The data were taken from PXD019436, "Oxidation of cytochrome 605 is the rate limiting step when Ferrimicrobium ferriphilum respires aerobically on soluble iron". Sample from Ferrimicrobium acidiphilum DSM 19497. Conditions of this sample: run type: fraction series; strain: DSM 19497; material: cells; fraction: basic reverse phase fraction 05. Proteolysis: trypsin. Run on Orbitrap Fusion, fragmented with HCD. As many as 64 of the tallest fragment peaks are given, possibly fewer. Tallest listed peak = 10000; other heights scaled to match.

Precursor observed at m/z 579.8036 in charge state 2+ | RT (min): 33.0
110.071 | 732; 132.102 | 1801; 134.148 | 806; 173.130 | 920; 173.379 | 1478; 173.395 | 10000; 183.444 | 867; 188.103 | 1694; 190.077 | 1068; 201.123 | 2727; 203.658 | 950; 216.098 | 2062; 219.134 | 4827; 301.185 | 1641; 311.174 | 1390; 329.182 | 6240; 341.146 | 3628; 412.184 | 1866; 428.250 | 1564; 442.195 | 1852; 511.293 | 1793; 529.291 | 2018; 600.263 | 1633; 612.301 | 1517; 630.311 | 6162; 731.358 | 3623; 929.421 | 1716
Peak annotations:
y1	132.102
y2	219.134
y7	630.311
y8	731.358
b2	216.098
b3	329.182
b4	428.250
b5	529.291
y2-H2O	201.123
y7-H2O	612.301
b3-H2O	311.174
b5-H2O	511.293
a2	188.103
a3	301.185
internal PGAD	341.146
internal PGADA	412.184
First choice: NTLVTPGADASL
How sure: 99%
Mods: none; Chemical formula: C49H83N13O19; Theoretical neutral mass: 1157.5928 Da; Precursor error: -0.1 ppm; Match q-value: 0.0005; Protein match: Phosphoribosylformylglycinamidine synthase subunit PurL (purL, A0A0D8FVE9); Residues: 432-443; Peptide ends: one end was not made by the enzyme; Order not shown by the fragments: N1-T2, P6-A10